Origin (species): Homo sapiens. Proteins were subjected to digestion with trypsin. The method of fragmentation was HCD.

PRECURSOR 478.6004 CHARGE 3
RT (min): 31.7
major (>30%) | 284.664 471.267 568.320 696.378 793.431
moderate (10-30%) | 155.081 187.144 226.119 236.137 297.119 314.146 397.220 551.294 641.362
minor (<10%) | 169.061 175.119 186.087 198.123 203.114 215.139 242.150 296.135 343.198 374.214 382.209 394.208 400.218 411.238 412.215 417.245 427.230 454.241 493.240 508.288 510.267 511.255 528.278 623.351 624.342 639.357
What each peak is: 175.119 = y1 +R, 374.214 = y3 +AQ, 471.267 = y4 +P, 236.137 = y4++, 568.320 = y5 +P, 284.664 = y5++, 639.357 = y6 +A, 696.378 = y7 +G, 793.431 = y8 +P, 397.220 = y8++, 215.139 = b2 +TL, 343.198 = b3 +Q, 400.218 = b4 +G, 528.278 = b5 +Q, 641.362 = b6 +L, 454.241 = y4-NH3, 551.294 = y5-NH3, 382.209 = b4-H2O, 510.267 = b5-H2O, 511.255 = b5-NH3, 623.351 = b6-H2O, 187.144 = a2, 155.081 = int. PG, 186.087 = int. QG, 226.119 = int. PGA, 242.150 = int. LQ, 314.146 = int. QGQ, 394.208 = int. PPAQ, 427.230 = int. LQGQ
Sequences that fit:
1. TLQGQLPGAPPAQR: near certain
Molecular formula: C62H104N20O19
Monoisotopic mass: 1432.7787 Da
Precursor error: +0.5 ppm
Share of listed intensity explained: 89%
Backbone bonds with an ion: 11 of 13
From protein: Phosphatidylinositol polyphosphate 5-phosphatase type IV (INPP5E, Q9NRR6)
Protein positions: 22-35
Species: Homo sapiens
Precursor neutral mass: 1432.779 Da
Order not shown by the fragments: T1-L2, A12-Q13